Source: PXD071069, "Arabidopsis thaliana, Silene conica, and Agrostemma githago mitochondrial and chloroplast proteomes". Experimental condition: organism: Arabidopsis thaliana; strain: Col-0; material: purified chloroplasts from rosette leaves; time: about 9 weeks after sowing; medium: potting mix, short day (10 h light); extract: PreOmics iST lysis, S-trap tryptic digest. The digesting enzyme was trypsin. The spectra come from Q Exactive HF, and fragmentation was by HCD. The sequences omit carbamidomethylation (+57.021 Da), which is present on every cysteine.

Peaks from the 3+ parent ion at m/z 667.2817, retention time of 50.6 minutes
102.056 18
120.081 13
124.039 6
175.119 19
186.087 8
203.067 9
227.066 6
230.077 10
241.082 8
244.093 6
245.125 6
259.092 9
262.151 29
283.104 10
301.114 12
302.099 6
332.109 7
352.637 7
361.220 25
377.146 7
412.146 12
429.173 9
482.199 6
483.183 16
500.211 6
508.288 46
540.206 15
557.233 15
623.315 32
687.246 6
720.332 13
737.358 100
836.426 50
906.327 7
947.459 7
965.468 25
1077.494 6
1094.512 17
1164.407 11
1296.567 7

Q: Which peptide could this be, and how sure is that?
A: QDGQAGM(ox)SDEEVNDFVSR - near certain, 99%

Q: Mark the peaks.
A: y1 = 175.119, y2 = 262.151, y3 = 361.220, y4 = 508.288, y5 = 623.315, y6 = 737.358, y7 = 836.426, y8 = 965.468, y9 = 1094.512, y11 = 1296.567, b2 = 244.093, b3 = 301.114, b4 = 429.173, b5 = 500.211, b6 = 557.233, b9 = 906.327, b11 = 1164.407, y2-NH3 = 245.125, y6-NH3 = 720.332, y8-H2O = 947.459, y9-NH3 = 1077.494, b2-NH3 = 227.066, b3-H2O = 283.104, b4-NH3 = 412.146, b5-H2O = 482.199, b5-NH3 = 483.183, b6-NH3 = 540.206, b7-NH3 = 687.246, int GQ = 186.087, int SD = 203.067, int ND = 230.077, int EE-H2O = 241.082, int EE = 259.092, int SDE = 332.109, int NDF = 377.146, immonium E = 102.056, immonium F = 120.081

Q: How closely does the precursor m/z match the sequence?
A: With a calculated m/z of 667.2814, the error comes to +0.4 ppm.